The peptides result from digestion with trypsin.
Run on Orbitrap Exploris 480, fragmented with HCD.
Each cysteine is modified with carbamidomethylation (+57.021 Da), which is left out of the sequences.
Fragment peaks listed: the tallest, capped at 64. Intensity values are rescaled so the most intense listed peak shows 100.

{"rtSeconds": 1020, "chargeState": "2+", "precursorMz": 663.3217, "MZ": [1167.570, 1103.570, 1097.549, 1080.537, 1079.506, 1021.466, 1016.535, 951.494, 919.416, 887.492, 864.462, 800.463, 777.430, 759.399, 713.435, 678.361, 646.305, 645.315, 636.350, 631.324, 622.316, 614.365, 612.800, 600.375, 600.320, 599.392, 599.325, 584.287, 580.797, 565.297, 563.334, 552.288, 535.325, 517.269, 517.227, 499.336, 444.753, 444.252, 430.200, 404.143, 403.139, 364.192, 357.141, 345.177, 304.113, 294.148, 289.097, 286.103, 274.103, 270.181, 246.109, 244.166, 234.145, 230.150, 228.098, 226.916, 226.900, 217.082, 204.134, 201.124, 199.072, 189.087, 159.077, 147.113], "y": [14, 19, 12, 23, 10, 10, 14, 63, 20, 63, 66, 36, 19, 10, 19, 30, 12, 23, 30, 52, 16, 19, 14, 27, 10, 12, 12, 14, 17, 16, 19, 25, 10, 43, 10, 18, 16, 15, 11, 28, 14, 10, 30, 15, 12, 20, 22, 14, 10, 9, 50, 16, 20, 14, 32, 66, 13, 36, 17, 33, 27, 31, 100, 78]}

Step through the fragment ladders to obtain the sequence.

The precursor sits at m/z 663.3217 with charge 2+, so the neutral mass is 1324.629 Da.

y series, read from the C-terminus, starting from water plus a proton (19.018):
y1 147.113: +128.095 = K
y2 294.148: +147.035 = M(+15.99)
y4 563.334: +269.186 = perhaps L/I + R (order unknown)
y5 678.361: +115.027 = D
y6 777.430: +99.069 = V
y7 864.462: +87.032 = S
y8 951.494: +87.032 = S
y9 1080.537: +129.043 = E
y10 1167.570: +87.033 = S
What is left from the last y ion to MH+: 158.07 = perhaps A + S, or G + T (order unknown)

The b ions, taken from the N-terminus, build up from a proton (1.007):
b2 159.077: +158.070 = perhaps A + S, or G + T (order unknown)
b3 246.109: +87.032 = S
b? 919.416: +673.307 = an unread stretch
Interval from the last b ion to the full peptide (MH+ less H2O): 388.21 = an unread stretch

Given the precursor mass, the b ion at 919.416 and the y ion at 563.334 break bonds that are 156.11 apart: R
Given the precursor mass, the b ion at 919.416 and the y ion at 294.148 break bonds that are 113.08 apart: L/I

Reading, N- to C-terminus: <158.070>SESSVDRLM[+15.9949]K (unresolved stretches are given as masses). L is written for L/I.

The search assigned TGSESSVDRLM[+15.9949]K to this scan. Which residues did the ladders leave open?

TG weighs 158.069, for the gap of 158.070.
The peptide's calculated mass is 1324.629 Da.

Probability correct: 0.99
Fragment assignments: [(147.113, "y1"), (159.077, "b2"), (228.098, "b3-H2O"), (230.150, "y2-CH4SO"), (246.109, "b3"), (274.103, "GSE internal"), (286.103, "SES-H2O internal"), (294.148, "y2"), (304.113, "SES internal"), (357.141, "b4-H2O"), (499.336, "y4-CH4SO"), (552.288, "y10-CH4SO++"), (563.334, "y4"), (580.797, "y11-CH4SO++"), (584.287, "y10++"), (612.800, "y11++"), (614.365, "y5-CH4SO"), (631.324, "prec-CH4SO++"), (678.361, "y5"), (713.435, "y6-CH4SO"), (777.430, "y6"), (800.463, "y7-CH4SO"), (864.462, "y7"), (887.492, "y8-CH4SO"), (919.416, "b9"), (951.494, "y8"), (1016.535, "y9-CH4SO"), (1080.537, "y9"), (1103.570, "y10-CH4SO"), (1167.570, "y10")]